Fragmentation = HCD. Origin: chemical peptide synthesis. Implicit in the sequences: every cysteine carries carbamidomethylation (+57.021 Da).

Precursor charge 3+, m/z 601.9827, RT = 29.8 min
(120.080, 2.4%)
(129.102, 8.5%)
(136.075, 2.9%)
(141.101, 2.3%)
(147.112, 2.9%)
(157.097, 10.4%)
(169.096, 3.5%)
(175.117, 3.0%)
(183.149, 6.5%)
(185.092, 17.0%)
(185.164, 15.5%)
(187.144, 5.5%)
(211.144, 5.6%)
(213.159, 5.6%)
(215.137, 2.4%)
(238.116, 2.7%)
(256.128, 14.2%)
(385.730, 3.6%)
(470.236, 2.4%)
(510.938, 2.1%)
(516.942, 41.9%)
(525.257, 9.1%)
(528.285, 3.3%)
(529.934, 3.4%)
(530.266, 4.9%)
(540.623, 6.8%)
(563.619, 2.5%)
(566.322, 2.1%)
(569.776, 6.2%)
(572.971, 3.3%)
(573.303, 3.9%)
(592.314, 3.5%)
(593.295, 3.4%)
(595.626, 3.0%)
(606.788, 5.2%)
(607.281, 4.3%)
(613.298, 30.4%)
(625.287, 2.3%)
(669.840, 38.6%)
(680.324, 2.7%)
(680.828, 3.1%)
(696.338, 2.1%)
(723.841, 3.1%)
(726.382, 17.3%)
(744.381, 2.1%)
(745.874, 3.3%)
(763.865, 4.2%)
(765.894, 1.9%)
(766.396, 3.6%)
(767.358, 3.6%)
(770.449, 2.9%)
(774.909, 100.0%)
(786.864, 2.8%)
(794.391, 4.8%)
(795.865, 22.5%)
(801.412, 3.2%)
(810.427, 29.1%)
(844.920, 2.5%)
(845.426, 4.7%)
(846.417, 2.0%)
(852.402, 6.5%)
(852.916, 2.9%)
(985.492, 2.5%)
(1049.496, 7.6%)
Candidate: SPAPLLSSPYSRGSAASR
Match confidence: strong, 90%
Matched intensity: 65%; Backbone bonds with an ion: 7 of 17; Order not shown by the fragments: S7-S17
Labelled peaks: 136.075 -> imm Y; 141.101 -> int PA-CO; 157.097 -> a2; 169.096 -> int PA; 175.117 -> y1; 183.149 -> int PL-CO; 185.092 -> b2; 211.144 -> int PL; 238.116 -> b3-H2O; 256.128 -> b3; 516.942 -> y15^3; 530.266 -> y6-H2O; 540.623 -> y16^3; 572.971 -> y17^3; 573.303 -> y17^3 M+1; 613.298 -> y12^2; 669.840 -> y13^2; 726.382 -> y14^2; 766.396 -> y15-NH3^2; 774.909 -> y15^2; 810.427 -> y16^2